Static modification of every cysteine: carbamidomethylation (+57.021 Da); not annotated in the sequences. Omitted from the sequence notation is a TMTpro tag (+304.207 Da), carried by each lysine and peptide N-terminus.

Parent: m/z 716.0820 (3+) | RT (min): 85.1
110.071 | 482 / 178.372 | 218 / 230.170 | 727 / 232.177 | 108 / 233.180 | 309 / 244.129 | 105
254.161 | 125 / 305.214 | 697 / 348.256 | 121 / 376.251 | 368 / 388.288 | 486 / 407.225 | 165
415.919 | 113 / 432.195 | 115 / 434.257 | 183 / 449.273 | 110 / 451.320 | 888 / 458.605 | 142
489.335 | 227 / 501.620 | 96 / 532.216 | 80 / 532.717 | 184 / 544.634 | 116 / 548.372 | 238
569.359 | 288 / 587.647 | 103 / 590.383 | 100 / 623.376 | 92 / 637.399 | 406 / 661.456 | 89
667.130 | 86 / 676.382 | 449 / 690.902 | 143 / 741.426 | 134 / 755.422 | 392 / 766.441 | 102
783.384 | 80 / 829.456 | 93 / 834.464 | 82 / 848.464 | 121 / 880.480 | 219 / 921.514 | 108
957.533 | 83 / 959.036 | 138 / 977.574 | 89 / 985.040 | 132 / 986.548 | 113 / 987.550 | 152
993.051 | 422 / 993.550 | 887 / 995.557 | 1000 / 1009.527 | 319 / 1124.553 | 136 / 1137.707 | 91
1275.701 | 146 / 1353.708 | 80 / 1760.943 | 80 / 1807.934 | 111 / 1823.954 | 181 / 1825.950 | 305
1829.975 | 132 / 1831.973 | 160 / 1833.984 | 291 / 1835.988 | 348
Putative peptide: AITKDENEWK 99%
Modifications: only the fixed ones
Monoisotopic mass: 2145.2252 Da
Precursor mass error: -0.5 ppm
From protein: Protein CDV3 (Cdv3, Q4VAA2)
Protein positions: 102-111
Protein's organism: Mus musculus
Observed mass: 2145.224 Da
Annotation: 305.214 cleaved tag, 348.256 a1, 376.251 b1, 451.320 y1, 489.335 b2, 569.359 b5++, 590.383 b3, 637.399 y2, 690.902 b7++, 755.422 b8++, 766.441 y3, 829.456 y8++, 848.464 b9++, 880.480 y4, 1009.527 y5, 1124.553 y6, 1137.707 b5

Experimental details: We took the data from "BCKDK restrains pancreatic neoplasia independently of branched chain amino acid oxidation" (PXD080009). Species: Mus musculus. Sample details: material: pancreas tissue; extract: phosphopeptide enrichment (Fe-NTA). For digestion, trypsin was used. Data were collected with HCD fragmentation on Orbitrap Fusion Lumos.